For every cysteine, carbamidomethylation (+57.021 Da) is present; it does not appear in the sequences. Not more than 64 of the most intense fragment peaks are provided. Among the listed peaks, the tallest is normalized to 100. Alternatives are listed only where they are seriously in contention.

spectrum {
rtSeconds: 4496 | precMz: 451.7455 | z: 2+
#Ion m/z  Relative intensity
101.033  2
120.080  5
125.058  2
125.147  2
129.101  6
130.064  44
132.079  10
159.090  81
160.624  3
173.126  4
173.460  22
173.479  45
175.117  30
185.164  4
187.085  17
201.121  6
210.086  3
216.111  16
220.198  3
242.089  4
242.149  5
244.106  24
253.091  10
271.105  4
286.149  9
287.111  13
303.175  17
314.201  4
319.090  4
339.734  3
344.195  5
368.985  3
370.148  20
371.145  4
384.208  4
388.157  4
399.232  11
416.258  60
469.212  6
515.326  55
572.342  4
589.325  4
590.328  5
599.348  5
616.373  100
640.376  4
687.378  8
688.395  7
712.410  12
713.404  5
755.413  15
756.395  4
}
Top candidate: [+43.0058]-GWTVLQR 0.85
Mods: carbamylation on the N-terminus | Molecular formula: C40H63N13O11 | Error: -0.6 ppm | Share of listed intensity explained: 57% | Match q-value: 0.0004 | Precursor neutral mass: 901.476 Da | Order not fixed by the main ion series: none
Marked peaks: 175.12 y1 | 303.18 y2 | 416.26 y3 | 515.33 y4 | 616.37 y5 | 101.03 b1 | 287.11 b2 | 388.16 b3 | 286.15 y2-NH3 | 399.23 y3-NH3 | 599.35 y5-NH3 | 370.15 b3-H2O | 469.21 b4-H2O | 173.13 internal TV-CO | 201.12 internal TV | 242.15 internal LQ | 159.09 immonium W

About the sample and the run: organism=Labeo rohita. Sample details: material: intestine tissue; treatment: vehicle (PBS injection); time: 48 hours post infection. Digestion: trypsin. The spectra come from Orbitrap Fusion, and fragmentation was by HCD.